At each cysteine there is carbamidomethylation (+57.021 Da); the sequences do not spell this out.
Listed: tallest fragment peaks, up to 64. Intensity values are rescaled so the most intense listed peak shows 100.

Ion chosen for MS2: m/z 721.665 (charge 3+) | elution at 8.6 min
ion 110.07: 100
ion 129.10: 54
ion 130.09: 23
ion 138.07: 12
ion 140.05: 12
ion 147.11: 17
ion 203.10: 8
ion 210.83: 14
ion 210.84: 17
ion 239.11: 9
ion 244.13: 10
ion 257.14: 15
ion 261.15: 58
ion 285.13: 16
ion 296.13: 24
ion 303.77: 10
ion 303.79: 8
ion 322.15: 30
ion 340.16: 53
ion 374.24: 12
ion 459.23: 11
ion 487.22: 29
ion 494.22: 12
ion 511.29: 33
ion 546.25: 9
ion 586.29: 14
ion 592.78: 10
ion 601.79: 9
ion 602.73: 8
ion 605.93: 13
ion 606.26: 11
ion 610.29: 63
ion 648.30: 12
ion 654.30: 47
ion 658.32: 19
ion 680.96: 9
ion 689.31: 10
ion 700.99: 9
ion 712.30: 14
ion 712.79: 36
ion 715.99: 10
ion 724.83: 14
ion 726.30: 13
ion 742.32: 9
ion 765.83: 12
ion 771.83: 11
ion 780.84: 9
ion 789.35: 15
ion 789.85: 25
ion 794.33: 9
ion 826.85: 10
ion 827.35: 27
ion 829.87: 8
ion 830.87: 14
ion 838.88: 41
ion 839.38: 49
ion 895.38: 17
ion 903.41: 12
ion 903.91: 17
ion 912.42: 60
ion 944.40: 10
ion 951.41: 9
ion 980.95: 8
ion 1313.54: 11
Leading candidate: TTHFVEGGDHGNREDHINK (99%)
Elemental formula: C90H135N31O32
Theoretical neutral mass: 2161.9889 Da
Share of listed intensity explained: 70%
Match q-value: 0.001
Protein match: Large ribosomal subunit protein uL30 (LOC116297251, A0A6P8I9H4)
Observed mass: 2161.973 Da
Residues whose order the peaks leave open: G7-D9, H10-D15
Ion assignments:
imm H 110.07
y1-H2O+ 129.10
y1-NH3+ 130.09
y1+ 147.11
b2+ 203.10
int TH 239.11
y2-NH3+ 244.13
int HF-CO 257.14
y2+ 261.15
int HF 285.13
b3-H2O+ 322.15
b3+ 340.16
y3+ 374.24
a4+ 459.23
b4+ 487.22
y4+ 511.29
b5+ 586.29
y10-NH3++ 601.79
y10++ 610.29
y17+++ 654.30
prec-NH3+++ 715.99
y13++ 724.83
y14-NH3++ 780.84
y14++ 789.35
y14++ isotope 789.85
b15++ 826.85
y15-H2O++ 829.87
y15++ 838.88
y15++ isotope 839.38
b16++ 895.38
y16-H2O++ 903.41
y16-NH3++ 903.91
y16++ 912.42
b9+ 944.40
y17++ 980.95

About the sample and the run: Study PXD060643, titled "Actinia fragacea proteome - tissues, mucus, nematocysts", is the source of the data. Taxon: Actinia fragacea. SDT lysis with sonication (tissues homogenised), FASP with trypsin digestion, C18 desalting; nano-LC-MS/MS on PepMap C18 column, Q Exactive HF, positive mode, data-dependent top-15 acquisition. Recorded for this sample: extract: SDT buffer protein extract, trypsin digest. Digestion: trypsin. The spectra come from Q Exactive HF, and fragmentation was by HCD.